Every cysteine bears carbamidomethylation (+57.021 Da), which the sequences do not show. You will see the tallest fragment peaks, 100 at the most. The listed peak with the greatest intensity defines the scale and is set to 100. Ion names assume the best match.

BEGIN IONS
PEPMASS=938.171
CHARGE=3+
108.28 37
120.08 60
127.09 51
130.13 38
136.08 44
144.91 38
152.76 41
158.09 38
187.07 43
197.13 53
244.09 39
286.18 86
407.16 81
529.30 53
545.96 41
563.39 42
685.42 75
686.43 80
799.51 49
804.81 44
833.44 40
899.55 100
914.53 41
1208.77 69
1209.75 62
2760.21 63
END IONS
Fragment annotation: 685.42: y6; 899.55: y8; 1208.77: y11; 244.09: b2; 407.16: b3; 286.18: y5-NH3^2+; 914.53: y17-H2O^2+; 197.13: internal PV; 120.08: imm. F; 136.08: imm. Y
Best hit: NEYPTPAPPAFFNASPVLTLPVTLQK
Confidence: 60%
Competing matches: something else - 40%

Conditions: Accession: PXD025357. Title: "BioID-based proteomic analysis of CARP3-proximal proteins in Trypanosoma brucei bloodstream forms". The sample is from Trypanosoma brucei. Sample details: material: cells; time: bloodstream form. Enzyme: trypsin. Mass spectrometer: Q Exactive. Where isotope peaks gave a fragment's charge, it was converted to its singly charged m/z.